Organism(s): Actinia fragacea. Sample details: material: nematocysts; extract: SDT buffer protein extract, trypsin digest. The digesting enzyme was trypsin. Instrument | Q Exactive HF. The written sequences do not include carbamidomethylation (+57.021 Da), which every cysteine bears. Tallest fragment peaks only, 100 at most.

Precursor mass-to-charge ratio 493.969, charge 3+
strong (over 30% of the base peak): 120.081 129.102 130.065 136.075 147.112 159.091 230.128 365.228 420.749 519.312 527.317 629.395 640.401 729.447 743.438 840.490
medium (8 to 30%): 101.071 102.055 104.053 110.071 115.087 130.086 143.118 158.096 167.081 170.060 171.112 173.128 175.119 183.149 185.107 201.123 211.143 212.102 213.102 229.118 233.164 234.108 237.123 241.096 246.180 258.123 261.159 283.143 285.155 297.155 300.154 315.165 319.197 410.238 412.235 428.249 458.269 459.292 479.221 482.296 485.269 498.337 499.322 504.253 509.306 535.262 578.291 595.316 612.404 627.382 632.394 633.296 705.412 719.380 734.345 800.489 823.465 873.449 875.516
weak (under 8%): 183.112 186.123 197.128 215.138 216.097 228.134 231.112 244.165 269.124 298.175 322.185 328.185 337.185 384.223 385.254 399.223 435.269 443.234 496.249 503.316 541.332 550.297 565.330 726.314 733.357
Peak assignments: y1 147.112, y2 246.180, y3^2+ 173.128, y4 459.292, y6 629.395, y7 743.438, y8 840.490, y8^2+ 420.749, b3 315.165, b4 428.249, b5 527.317, b6 640.401, y1-H2O 129.102, y1-NH3 130.086, y8-NH3 823.465, y8-NH3^2+ 412.235, b2-NH3 183.112, b3-H2O 297.155, b4-H2O 410.238, b5-H2O 509.306, a5 499.322, a6 612.404, internal PNG 269.124, internal NGL 285.155, internal ADL 300.154, internal DLV 328.185, internal GLNV 384.223, internal ADLV 399.223, internal PNGLN 496.249, internal PNGLNV 595.316
Likeliest peptide: KADLVLPNGLNVVK
P(correct): 99%
Formula: C67H118N18O19
Calculated monoisotopic mass: 1478.8821 Da
Backbone bonds with an ion: 10 of 13
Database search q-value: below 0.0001
From protein: Glycogen [starch] synthase (LOC116286757, A0A6P8H1C4)
Precursor neutral mass: 1478.885 Da
Stretches of unproven order: K1-D3, G9-L10